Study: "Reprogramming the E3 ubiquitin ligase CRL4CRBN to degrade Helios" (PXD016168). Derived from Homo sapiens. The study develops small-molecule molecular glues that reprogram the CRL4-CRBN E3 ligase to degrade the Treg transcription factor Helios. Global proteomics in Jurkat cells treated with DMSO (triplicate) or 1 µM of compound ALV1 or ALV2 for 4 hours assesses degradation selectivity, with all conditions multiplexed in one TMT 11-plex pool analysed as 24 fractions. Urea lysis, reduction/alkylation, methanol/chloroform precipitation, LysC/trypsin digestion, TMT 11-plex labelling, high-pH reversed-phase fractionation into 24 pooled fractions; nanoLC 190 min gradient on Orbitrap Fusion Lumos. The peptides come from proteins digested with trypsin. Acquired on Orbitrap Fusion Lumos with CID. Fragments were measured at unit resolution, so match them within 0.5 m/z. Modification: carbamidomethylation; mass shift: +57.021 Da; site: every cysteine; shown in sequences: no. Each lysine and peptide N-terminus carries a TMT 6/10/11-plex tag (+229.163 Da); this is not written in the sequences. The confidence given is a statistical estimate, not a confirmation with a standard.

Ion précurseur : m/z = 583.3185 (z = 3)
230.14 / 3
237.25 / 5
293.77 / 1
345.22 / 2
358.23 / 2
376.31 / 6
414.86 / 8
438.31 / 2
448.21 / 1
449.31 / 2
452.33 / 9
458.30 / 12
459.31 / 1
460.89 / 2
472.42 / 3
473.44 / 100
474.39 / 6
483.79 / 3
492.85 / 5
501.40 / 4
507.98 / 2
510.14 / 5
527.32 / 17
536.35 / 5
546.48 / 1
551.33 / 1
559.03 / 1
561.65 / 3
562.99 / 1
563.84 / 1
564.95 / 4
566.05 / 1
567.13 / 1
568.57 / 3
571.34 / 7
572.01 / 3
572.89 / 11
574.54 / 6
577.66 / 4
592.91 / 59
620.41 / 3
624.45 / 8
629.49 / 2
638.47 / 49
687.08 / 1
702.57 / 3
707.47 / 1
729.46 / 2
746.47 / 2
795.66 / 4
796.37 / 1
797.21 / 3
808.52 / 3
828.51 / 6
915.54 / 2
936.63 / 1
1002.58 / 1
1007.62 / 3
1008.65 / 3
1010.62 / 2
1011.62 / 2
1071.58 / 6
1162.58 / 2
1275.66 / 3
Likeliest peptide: QQNEVSSCIPK (confident)
Molecular formula: C68[13C]8H128N18[15N]2O24S | Monoisotopic mass: 1746.9340 Da | Precursor error: -0.2 ppm | Share of listed intensity explained: 50% | Measured neutral mass: 1746.934 Da
Peaks accounted for: {"237.25": "y2^2", "376.31": "y1", "414.86": "b5^2", "458.30": "b6^2 or a2", "473.44": "y2", "474.39": "y2+i", "492.85": "b7-18^2", "572.89": "b8-18^2", "638.47": "b9^2", "828.51": "b5", "915.54": "b6", "1162.58": "b8", "1275.66": "b9"}